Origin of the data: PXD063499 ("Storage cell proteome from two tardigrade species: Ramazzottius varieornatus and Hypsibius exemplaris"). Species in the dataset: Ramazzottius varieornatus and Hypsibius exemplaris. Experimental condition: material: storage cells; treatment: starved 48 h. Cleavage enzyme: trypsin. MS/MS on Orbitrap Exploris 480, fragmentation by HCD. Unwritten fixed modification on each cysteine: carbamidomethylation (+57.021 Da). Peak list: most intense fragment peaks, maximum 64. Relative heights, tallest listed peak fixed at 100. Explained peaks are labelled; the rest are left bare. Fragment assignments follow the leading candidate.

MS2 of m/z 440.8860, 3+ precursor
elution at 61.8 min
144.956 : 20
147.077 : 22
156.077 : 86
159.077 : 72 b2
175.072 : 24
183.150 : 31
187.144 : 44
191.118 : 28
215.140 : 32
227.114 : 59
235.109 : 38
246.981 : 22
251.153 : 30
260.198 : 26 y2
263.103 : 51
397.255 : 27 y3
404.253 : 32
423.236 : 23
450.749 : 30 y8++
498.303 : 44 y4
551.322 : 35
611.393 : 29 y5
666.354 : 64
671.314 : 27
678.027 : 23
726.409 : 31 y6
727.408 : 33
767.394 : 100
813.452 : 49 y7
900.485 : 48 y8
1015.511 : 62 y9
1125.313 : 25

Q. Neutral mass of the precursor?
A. It is 1319.636 Da, since (m/z − 1.00728) × 3 gives that value.

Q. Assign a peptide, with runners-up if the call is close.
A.
#1 SAFDSSDITHLK [very strong]

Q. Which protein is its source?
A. 3-keto-steroid reductase (BV898_06630, A0A1W0WW30, Hypsibius exemplaris), residues 183 to 194.